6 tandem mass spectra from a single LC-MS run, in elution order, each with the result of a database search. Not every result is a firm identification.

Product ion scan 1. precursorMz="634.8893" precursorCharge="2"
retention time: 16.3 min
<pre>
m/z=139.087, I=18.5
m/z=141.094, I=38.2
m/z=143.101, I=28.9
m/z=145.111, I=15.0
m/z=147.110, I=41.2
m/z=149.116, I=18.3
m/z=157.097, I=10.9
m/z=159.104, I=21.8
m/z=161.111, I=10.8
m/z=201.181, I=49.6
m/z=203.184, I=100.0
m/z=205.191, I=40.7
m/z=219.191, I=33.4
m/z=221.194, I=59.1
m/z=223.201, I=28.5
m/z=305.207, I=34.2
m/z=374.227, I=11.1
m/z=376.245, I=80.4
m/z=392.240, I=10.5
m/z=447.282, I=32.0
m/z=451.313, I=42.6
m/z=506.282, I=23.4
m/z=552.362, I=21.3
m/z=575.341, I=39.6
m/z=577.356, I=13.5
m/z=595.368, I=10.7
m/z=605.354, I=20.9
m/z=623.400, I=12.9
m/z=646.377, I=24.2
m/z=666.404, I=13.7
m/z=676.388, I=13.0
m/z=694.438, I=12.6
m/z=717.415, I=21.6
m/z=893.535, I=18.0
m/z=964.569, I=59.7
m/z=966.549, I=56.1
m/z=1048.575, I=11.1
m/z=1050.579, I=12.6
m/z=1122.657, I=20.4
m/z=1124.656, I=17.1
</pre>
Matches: {"[+304.2054]-AAQAATK[+304.2054]": "99%"}
Calculated monoisotopic mass: 1267.7710 Da; Bonds covered: 6 of 6; Precursor neutral mass: 1267.764 Da
Peaks accounted for: 376.245 b(1), 447.282 b(2), 451.313 y(1), 552.362 y(2), 575.341 b(3), 623.400 y(3), 646.377 b(4), 694.438 y(4), 717.415 b(5), 893.535 y(6)

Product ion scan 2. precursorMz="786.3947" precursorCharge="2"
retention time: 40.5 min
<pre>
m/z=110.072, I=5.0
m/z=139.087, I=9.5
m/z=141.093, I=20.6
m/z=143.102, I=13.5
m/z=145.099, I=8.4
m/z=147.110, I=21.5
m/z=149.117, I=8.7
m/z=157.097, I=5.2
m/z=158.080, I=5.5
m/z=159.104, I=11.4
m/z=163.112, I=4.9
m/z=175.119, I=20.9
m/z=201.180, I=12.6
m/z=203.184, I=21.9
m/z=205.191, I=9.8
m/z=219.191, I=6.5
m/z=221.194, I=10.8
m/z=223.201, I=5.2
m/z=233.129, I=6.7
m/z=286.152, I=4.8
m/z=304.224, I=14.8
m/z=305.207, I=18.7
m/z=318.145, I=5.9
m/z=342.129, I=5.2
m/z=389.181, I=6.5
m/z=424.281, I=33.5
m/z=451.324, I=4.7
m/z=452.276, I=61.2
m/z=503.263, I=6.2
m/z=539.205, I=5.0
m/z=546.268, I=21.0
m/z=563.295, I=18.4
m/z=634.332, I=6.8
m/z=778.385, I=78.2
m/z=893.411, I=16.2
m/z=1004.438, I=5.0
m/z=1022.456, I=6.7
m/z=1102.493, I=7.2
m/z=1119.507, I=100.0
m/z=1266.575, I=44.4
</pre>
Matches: {"[+304.2054]-FPEDGSAPYGAR via the M+1 peak": "99%"}
Calculated monoisotopic mass: 1569.7730 Da; Bonds covered: 7 of 11; Precursor neutral mass: 1570.775 Da (M+1 peak)
Peaks accounted for: 175.119 y(1), 286.152 y(3)-NH3, 318.145 int PYG, 342.129 int PED, 389.181 int APYG, 546.268 y(5)-NH3, 563.295 y(5), 634.332 y(6), 778.385 y(8), 893.411 y(9), 1004.438 y(10)-H2O, 1022.456 y(10), 1119.507 y(11)

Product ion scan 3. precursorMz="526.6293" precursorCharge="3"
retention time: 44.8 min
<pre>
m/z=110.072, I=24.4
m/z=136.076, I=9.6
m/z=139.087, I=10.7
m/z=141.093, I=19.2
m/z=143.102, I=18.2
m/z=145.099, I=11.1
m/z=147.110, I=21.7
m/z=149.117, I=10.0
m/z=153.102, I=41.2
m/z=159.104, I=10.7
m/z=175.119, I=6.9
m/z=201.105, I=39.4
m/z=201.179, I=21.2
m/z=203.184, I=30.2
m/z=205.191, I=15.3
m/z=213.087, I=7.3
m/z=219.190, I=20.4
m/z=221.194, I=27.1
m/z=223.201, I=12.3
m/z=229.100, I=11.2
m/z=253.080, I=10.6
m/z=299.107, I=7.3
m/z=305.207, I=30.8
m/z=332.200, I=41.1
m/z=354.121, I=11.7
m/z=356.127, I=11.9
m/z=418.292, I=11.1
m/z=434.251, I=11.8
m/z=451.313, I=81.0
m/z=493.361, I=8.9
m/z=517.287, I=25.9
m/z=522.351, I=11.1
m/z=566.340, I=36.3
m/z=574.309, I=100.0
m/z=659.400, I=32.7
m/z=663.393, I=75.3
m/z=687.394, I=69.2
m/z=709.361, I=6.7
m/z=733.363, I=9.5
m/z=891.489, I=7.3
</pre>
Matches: {"[+304.2054]-PDGIPMPDK[+304.2054]": "99%"}
Calculated monoisotopic mass: 1576.8744 Da; Bonds covered: 6 of 8; Precursor neutral mass: 1576.866 Da
Peaks accounted for: 201.105 int PM-CO, 213.087 int PD, 229.100 int PM, 332.200 y(3) 2+, 451.313 y(1), 517.287 b(2), 566.340 y(2), 574.309 b(3), 659.400 a(4), 663.393 y(3), 687.394 b(4), 891.489 y(5)

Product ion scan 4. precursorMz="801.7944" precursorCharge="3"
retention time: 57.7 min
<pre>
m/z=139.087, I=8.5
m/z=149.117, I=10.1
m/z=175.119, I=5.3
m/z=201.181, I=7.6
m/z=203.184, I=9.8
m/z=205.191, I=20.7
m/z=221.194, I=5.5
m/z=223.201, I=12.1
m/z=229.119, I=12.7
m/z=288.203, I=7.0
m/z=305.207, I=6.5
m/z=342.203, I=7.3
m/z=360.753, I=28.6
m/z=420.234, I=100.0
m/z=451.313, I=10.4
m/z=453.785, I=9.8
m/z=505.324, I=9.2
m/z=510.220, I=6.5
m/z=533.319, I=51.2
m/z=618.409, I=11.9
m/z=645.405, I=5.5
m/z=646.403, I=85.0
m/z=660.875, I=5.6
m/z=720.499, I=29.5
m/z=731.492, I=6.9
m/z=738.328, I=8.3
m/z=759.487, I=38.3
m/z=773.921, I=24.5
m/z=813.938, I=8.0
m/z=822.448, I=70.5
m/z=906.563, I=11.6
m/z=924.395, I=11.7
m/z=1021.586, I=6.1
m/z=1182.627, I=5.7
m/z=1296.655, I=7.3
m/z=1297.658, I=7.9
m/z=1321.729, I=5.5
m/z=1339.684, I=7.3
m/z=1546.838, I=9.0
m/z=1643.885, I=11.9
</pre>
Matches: {"[+304.2054]-DILIPPEGELDADLRK[+304.2054] via the M+1 peak": "99%"}
Calculated monoisotopic mass: 2401.3678 Da; Bonds covered: 10 of 15; Precursor neutral mass: 2402.361 Da (M+1 peak)
Peaks accounted for: 229.119 int LD, 360.753 y(3) 2+, 420.234 b(1), 451.313 y(1), 453.785 y(5) 2+, 505.324 a(2), 510.220 int PPEGE, 533.319 b(2), 618.409 a(3), 646.403 b(3), 660.875 y(9) 2+, 720.499 y(3), 731.492 a(4), 759.487 b(4), 773.921 y(11) 2+, 813.938 y(12)-NH3 2+, 822.448 y(12) 2+, 906.563 y(5), 1021.586 y(6), 1546.838 y(11), 1643.885 y(12)

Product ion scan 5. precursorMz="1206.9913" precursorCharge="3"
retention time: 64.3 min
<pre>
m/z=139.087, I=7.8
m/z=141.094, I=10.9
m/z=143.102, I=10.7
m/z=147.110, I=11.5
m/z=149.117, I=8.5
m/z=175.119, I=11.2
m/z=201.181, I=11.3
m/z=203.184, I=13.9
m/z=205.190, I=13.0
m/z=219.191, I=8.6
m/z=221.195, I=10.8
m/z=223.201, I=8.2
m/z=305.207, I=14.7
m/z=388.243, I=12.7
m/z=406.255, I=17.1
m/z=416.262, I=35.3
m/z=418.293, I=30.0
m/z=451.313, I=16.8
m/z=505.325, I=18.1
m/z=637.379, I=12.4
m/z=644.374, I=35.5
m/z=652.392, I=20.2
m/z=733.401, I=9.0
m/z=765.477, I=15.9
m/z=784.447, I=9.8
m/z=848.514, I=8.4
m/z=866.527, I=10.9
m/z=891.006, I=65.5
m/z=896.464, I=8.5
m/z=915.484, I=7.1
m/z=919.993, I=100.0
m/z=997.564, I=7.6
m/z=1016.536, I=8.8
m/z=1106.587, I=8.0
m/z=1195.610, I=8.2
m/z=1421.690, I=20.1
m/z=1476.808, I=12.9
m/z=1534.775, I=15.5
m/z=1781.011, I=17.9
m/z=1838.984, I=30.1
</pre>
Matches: {"[+304.2054]-K[+304.2054]QGPHFAEYLSWEVTGEC[+57.0215]NVLLK[+304.2054] via the M+1 peak": "25%"}
Precursor neutral mass: 3617.952 Da (M+1 peak)
Peaks accounted for: 451.313 y(1), 652.392 b(6) 2+, 919.993 y(13) 2+, 1421.690 b(19) 2+, 1838.984 y(13)

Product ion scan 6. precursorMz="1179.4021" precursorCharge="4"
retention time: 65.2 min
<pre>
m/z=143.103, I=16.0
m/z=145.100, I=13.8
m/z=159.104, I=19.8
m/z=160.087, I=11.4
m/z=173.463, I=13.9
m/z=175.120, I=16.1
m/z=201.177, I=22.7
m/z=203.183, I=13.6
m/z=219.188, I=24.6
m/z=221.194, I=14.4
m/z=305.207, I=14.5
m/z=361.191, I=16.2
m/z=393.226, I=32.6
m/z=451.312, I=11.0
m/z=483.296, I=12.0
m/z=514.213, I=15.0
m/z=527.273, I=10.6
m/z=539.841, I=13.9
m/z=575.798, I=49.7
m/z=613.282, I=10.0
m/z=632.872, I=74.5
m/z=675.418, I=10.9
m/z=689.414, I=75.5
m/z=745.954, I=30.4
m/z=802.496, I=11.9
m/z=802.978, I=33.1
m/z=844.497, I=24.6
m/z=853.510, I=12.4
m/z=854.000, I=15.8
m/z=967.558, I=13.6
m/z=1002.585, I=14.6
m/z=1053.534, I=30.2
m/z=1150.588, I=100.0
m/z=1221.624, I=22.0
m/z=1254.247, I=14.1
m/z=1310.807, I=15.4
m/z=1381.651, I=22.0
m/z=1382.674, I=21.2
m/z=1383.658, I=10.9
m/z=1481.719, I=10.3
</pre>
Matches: {"[+304.2054]-K[+304.2054]NNLGELINTLNAAK[+304.2054]LPADTEVVC[+57.0215]APPTAYIDFAR via the M+2 peak": "90%"}
Calculated monoisotopic mass: 4711.5775 Da; Bonds covered: 16 of 34; Precursor neutral mass: 4713.579 Da (M+2 peak)
Peaks accounted for: 175.120 y(1), 393.226 y(3), 483.296 b(3) 2+, 514.213 int PADTE, 527.273 y(9) 2+, 539.841 b(4) 2+, 575.798 y(10) 2+, 613.282 int PADTEV, 632.872 b(6) 2+, 689.414 b(7) 2+, 745.954 b(8) 2+, 802.978 b(9) 2+, 844.497 b(10)-H2O 2+, 853.510 b(10) 2+, 1002.585 b(13) 2+, 1053.534 y(9), 1150.588 y(10), 1221.624 y(11), 1254.247 b(15) 2+, 1310.807 b(16) 2+, 1381.651 y(12)

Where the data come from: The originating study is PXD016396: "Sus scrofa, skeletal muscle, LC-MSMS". This sample is of Sus scrofa domesticus origin. Sample conditions: run type: fraction series; strain: Duroc x Landrace x Large White crossbred; material: longissimus dorsi skeletal muscle; multiplexed diets: control (1.31% lysine), lysine deficiency (0.83% lysine), lysine rescue, pooled reference; fraction: 10. Proteolysis was carried out with trypsin. Measured on Orbitrap Fusion (HCD).